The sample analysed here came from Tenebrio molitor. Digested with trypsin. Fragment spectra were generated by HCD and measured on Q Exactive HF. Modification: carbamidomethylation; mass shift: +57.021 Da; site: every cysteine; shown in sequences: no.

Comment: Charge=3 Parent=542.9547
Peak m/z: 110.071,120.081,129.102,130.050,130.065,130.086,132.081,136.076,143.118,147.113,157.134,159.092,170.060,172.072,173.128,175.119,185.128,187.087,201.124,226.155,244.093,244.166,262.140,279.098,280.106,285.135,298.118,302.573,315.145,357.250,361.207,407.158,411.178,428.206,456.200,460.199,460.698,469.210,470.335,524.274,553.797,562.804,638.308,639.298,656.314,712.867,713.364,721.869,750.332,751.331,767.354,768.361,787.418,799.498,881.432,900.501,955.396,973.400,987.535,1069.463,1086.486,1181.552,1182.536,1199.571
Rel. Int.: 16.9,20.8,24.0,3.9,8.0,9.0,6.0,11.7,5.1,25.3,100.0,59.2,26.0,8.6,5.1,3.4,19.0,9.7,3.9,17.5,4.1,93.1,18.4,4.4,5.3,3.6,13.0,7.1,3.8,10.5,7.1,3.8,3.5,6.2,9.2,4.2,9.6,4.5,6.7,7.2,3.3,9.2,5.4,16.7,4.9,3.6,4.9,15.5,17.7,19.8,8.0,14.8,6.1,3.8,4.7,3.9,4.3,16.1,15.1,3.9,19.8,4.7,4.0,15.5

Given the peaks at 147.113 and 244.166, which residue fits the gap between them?
The spacing of 97.053 matches proline (P), whose residue mass is 97.053.

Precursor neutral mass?
Result 1625.842 Da; calc: (m/z − 1.00728) × 3.

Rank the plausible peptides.
ALGNFHSLSDDILPK (99%)

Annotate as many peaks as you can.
[(110.071, "Imm-H"), (120.081, "Imm-F"), (129.102, "y1-H2O"), (130.086, "y1-NH3"), (147.113, "y1"), (157.134, "a2"), (172.072, "internal GN"), (173.128, "internal SL-CO"), (185.128, "b2"), (201.124, "internal SL"), (226.155, "y2-H2O"), (244.166, "y2"), (285.135, "internal FH"), (357.250, "y3"), (456.200, "internal GNFH"), (470.335, "y4"), (553.797, "y10-H2O 2+"), (562.804, "y10 2+"), (712.867, "y13-H2O 2+"), (713.364, "y13-H2O 2+ M+1"), (721.869, "y13 2+"), (787.418, "y7"), (900.501, "y8"), (987.535, "y9")]

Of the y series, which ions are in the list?
y1, y2, y3, y4, y7, y8, y9, y10 and y13.

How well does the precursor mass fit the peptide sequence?
The expected m/z is 542.9544, making the error +0.6 ppm.

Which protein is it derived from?
Apolipophorin (GEV33_014302, A0A8J6LD42), residues 472 to 486.

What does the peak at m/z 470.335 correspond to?
The signal at m/z 470.335 is annotated y4: the last 4 residues (ILPK), charge 1+.